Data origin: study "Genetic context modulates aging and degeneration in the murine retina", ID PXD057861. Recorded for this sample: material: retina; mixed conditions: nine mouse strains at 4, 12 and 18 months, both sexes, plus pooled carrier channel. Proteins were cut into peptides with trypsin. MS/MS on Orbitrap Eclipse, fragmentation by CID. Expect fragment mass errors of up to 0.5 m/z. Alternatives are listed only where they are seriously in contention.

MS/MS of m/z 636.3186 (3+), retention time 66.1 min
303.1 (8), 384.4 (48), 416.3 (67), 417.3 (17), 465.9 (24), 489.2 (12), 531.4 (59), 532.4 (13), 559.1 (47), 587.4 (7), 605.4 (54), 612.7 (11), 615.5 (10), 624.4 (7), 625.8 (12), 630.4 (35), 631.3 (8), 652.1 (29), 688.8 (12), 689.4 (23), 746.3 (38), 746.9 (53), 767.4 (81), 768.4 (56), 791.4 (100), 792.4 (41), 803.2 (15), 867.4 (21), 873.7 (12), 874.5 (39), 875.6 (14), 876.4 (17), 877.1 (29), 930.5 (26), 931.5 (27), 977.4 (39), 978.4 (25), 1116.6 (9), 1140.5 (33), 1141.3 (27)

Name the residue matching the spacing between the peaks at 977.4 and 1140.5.
The residue mass of tyrosine (Y) is 163.1, which matches the gap of 163.1.

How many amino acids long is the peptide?
13 residues long.

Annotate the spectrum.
{"303.1": "y2 +QR", "416.3": "y3 +I", "531.4": "y4 +D", "630.4": "y5 +V", "767.4": "y6 +H", "384.4": "y6++", "930.5": "y7 +Y", "465.9": "y7++", "1116.6": "y8 +W", "559.1": "y8++", "652.1": "y10++ +GE", "605.4": "b3 +(tmtpro)-AND", "791.4": "b5 +GE", "977.4": "b6 +W", "489.2": "b6++", "1140.5": "b7 +Y", "688.8": "b9++ +HV", "746.3": "b10++ +D", "803.2": "b11++ +I", "867.4": "b12++ +Q", "587.4": "b3-H2O", "417.3": "y3 M+1", "532.4": "y4 M+1", "631.3": "y5 M+1", "792.4": "b5 M+1", "978.4": "b6 M+1", "1141.3": "b7 M+1"}

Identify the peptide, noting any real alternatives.
(tmtpro)-ANDGEWYHVDIQR [0.99]

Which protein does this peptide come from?
Neurexin-3 (Nrxn3, Q6P9K9), residues 537 to 549 (other genes whose proteins hold it: 1).

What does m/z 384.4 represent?
The peak at m/z 384.4 is the ion y6++, which here means the last 6 residues (HVDIQR), charge 2+.

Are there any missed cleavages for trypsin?
Zero missed sites.

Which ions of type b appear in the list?
b3, b5, b6, b7, b9, b10, b11 and b12.